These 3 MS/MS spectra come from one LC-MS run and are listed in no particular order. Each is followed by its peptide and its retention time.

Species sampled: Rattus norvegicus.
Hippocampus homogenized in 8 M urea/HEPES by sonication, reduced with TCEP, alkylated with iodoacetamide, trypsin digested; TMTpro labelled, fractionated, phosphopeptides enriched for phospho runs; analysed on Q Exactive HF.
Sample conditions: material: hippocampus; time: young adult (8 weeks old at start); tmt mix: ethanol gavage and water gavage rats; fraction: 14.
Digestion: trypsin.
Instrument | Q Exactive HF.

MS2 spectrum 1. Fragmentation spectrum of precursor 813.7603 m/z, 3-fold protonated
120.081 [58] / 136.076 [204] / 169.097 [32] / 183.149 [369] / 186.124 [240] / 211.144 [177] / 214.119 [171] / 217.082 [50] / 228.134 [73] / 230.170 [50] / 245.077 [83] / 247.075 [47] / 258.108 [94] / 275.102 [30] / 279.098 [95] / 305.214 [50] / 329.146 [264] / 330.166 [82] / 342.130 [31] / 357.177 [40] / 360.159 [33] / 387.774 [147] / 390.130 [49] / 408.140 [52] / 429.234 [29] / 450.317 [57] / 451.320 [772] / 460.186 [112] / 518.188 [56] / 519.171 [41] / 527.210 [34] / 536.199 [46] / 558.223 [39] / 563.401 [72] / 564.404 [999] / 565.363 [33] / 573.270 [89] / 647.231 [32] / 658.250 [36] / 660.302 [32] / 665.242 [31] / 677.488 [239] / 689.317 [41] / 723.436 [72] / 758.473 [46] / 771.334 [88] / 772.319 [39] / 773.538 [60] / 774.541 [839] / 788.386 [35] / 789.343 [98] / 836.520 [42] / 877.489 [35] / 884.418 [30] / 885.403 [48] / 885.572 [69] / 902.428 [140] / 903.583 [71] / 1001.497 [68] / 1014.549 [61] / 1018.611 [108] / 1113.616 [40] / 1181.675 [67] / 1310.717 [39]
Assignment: NVDMLSELVQEYDEPILK[TMTpro]
Reliability: very strong, 99%
Could also be: nothing close
Fragment assignments:
120.081 [58] none / 136.076 [204] immonium Y / 169.097 [32] none / 183.149 [369] internal PI-CO / 186.124 [240] a2 / 211.144 [177] internal PI / 214.119 [171] b2 / 217.082 [50] internal SE / 228.134 [73] internal VQ / 230.170 [50] none / 245.077 [83] internal DE / 247.075 [47] internal DM / 258.108 [94] internal QE / 275.102 [30] none / 279.098 [95] internal YD / 305.214 [50] whole tag / 329.146 [264] b3 / 330.166 [82] internal LSE / 342.130 [31] internal DEP / 357.177 [40] internal VQE / 360.159 [33] internal DML / 387.774 [147] y4^2 / 390.130 [49] internal EYD-H2O / 408.140 [52] internal EYD / 429.234 [29] internal SELV / 450.317 [57] none / 451.320 [772] y1 / 460.186 [112] b4 / 518.188 [56] none / 519.171 [41] none / 527.210 [34] none / 536.199 [46] internal QEYD / 558.223 [39] none / 563.401 [72] none / 564.404 [999] y2 / 565.363 [33] none / 573.270 [89] b5 / 647.231 [32] none / 658.250 [36] none / 660.302 [32] b6 / 665.242 [31] none / 677.488 [239] y3 / 689.317 [41] none / 723.436 [72] none / 758.473 [46] none / 771.334 [88] b7-H2O / 772.319 [39] b7-NH3 / 773.538 [60] none / 774.541 [839] y4 / 788.386 [35] none / 789.343 [98] b7 / 836.520 [42] none / 877.489 [35] none / 884.418 [30] b8-H2O / 885.403 [48] b8-NH3 / 885.572 [69] y5-H2O / 902.428 [140] b8 / 903.583 [71] y5 / 1001.497 [68] b9 / 1014.549 [61] none / 1018.611 [108] y6 / 1113.616 [40] none / 1181.675 [67] y7 / 1310.717 [39] y8
Recorded at 101.0 min

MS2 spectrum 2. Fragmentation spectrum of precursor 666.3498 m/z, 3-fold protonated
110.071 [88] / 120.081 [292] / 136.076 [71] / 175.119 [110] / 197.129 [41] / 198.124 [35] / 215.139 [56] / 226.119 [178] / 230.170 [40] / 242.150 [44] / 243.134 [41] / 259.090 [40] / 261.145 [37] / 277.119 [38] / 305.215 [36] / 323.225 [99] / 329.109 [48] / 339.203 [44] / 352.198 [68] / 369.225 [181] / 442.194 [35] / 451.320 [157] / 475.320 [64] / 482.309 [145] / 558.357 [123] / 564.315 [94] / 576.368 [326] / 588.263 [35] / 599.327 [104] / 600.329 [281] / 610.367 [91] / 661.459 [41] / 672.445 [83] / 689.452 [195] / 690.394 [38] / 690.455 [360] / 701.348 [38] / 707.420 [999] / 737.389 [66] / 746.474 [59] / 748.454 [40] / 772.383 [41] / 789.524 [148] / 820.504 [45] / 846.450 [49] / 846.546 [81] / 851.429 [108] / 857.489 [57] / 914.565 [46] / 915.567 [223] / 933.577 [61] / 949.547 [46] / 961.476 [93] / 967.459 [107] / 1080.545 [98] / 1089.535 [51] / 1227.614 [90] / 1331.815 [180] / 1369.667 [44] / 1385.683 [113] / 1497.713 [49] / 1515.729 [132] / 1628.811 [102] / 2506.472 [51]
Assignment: DGSSIQIAFEEIPQLPPR
Reliability: very strong, 99%
Could also be: nothing close
Fragment assignments:
110.071 [88] none / 120.081 [292] immonium F / 136.076 [71] none / 175.119 [110] y1 / 197.129 [41] none / 198.124 [35] none / 215.139 [56] none / 226.119 [178] none / 230.170 [40] none / 242.150 [44] none / 243.134 [41] none / 259.090 [40] none / 261.145 [37] none / 277.119 [38] none / 305.215 [36] none / 323.225 [99] none / 329.109 [48] b4-H2O / 339.203 [44] internal IPQ / 352.198 [68] y3-NH3 / 369.225 [181] y3 / 442.194 [35] b5-H2O / 451.320 [157] none / 475.320 [64] none / 482.309 [145] y4 / 558.357 [123] none / 564.315 [94] none / 576.368 [326] none / 588.263 [35] b6 / 599.327 [104] none / 600.329 [281] none / 610.367 [91] y5 / 661.459 [41] none / 672.445 [83] none / 689.452 [195] none / 690.394 [38] y6-NH3 / 690.455 [360] none / 701.348 [38] b7 / 707.420 [999] y6 / 737.389 [66] none / 746.474 [59] none / 748.454 [40] none / 772.383 [41] b8 / 789.524 [148] none / 820.504 [45] y7 / 846.450 [49] none / 846.546 [81] none / 851.429 [108] none / 857.489 [57] none / 914.565 [46] none / 915.567 [223] none / 933.577 [61] none / 949.547 [46] y8 / 961.476 [93] none / 967.459 [107] none / 1080.545 [98] none / 1089.535 [51] none / 1227.614 [90] none / 1331.815 [180] none / 1369.667 [44] b13-H2O / 1385.683 [113] none / 1497.713 [49] b14-H2O / 1515.729 [132] b14 / 1628.811 [102] b15 / 2506.472 [51] none
Recorded at 93.8 min

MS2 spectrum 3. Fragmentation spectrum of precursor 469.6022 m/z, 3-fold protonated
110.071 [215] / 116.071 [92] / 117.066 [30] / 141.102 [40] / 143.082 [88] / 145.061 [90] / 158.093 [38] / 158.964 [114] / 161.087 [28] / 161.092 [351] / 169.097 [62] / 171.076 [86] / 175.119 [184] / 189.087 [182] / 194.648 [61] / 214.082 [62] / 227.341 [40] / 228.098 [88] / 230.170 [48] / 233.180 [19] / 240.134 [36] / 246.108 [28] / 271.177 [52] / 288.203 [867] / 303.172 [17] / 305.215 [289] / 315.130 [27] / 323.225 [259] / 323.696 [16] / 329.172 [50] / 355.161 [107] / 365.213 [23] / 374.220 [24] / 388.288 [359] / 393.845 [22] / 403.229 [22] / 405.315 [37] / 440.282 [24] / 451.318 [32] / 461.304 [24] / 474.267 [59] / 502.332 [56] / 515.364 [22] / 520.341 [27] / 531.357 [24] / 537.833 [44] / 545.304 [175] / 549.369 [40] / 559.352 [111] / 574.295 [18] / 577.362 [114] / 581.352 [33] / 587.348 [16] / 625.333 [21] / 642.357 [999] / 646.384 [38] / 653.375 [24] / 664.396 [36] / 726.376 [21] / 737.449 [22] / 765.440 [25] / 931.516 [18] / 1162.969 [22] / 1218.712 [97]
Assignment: TSGSK[TMTpro]PAADIR
Reliability: very strong, 99%
Could also be: nothing close
Fragment assignments:
110.071 [215] none / 116.071 [92] none / 117.066 [30] internal SG-CO / 141.102 [40] internal PA-CO / 143.082 [88] internal AA / 145.061 [90] internal SG / 158.093 [38] y1-NH3 / 158.964 [114] none / 161.087 [28] none / 161.092 [351] a2 / 169.097 [62] internal PA / 171.076 [86] b2-H2O / 175.119 [184] y1 / 189.087 [182] b2 / 194.648 [61] none / 214.082 [62] none / 227.341 [40] none / 228.098 [88] b3-H2O / 230.170 [48] none / 233.180 [19] none / 240.134 [36] internal PAA / 246.108 [28] b3 / 271.177 [52] y2-NH3 / 288.203 [867] y2 / 303.172 [17] none / 305.215 [289] whole tag / 315.130 [27] b4-H2O / 323.225 [259] none / 323.696 [16] none / 329.172 [50] none / 355.161 [107] internal PAAD / 365.213 [23] none / 374.220 [24] b5-H2O^2 / 388.288 [359] none / 393.845 [22] none / 403.229 [22] y3 / 405.315 [37] none / 440.282 [24] none / 451.318 [32] none / 461.304 [24] none / 474.267 [59] y4 / 502.332 [56] internal SK[TMTpro]-H2O / 515.364 [22] none / 520.341 [27] internal SK[TMTpro] / 531.357 [24] none / 537.833 [44] y7^2 / 545.304 [175] y5 / 549.369 [40] none / 559.352 [111] internal GSK[TMTpro]-H2O / 574.295 [18] none / 577.362 [114] internal GSK[TMTpro] / 581.352 [33] y8^2 / 587.348 [16] none / 625.333 [21] y6-NH3 / 642.357 [999] y6 / 646.384 [38] none / 653.375 [24] y10^2 / 664.396 [36] internal SGSK[TMTpro] / 726.376 [21] none / 737.449 [22] a5 / 765.440 [25] b5 / 931.516 [18] none / 1162.969 [22] none / 1218.712 [97] y9
Recorded at 24.9 min